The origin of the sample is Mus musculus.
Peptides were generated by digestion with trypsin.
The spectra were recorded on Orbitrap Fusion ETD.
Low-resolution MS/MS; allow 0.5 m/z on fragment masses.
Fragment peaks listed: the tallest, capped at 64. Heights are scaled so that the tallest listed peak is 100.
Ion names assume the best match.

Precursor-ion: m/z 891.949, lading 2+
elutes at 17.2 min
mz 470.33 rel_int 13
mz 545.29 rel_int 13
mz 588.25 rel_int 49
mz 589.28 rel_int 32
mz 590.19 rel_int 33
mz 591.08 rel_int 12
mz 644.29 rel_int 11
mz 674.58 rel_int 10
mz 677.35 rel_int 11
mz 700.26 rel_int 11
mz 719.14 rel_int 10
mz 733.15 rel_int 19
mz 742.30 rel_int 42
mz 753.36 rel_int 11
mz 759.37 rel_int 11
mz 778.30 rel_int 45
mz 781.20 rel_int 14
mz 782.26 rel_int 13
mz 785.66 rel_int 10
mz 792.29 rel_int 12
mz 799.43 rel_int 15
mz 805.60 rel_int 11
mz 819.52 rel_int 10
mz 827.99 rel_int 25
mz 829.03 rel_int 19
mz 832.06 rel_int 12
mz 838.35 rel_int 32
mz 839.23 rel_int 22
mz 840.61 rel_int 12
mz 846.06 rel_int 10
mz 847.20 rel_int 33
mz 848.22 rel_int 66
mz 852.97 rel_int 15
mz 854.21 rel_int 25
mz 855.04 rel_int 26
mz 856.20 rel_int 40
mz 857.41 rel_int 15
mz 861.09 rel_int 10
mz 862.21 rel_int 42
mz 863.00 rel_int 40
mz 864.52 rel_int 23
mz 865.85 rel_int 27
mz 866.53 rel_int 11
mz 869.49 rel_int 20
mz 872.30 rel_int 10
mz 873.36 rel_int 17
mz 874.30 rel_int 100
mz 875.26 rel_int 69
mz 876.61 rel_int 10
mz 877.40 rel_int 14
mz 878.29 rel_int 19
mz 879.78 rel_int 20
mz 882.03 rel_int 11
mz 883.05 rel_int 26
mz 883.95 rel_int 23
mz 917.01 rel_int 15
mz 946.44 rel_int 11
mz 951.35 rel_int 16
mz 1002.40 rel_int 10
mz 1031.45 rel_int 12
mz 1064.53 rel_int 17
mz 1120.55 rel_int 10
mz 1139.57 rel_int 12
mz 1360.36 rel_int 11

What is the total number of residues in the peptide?
A total of 15 residues.

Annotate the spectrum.
644.29 y5
838.35 y7
1064.53 y9
677.35 y11++
742.30 y12++
799.43 y13++
827.99 y14++
590.19 b5
719.14 b6
1002.40 b9
1139.57 b10
883.05 p-H2O++
591.08 b5 13C
839.23 y7 13C

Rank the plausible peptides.
KGDEC[+57.0215]ELLGHNKNIR (99%)

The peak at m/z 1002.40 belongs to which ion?
Ion b9 is the peak at m/z 1002.40: the first 9 residues (KGDECELLG), charge 1+.

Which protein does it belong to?
Elongation factor Tu, mitochondrial (Tufm, Q8BFR5), residues 286 to 300.

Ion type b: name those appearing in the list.
b5, b6, b9 and b10.

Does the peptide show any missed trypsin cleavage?
2, C-terminal to K1 and K12.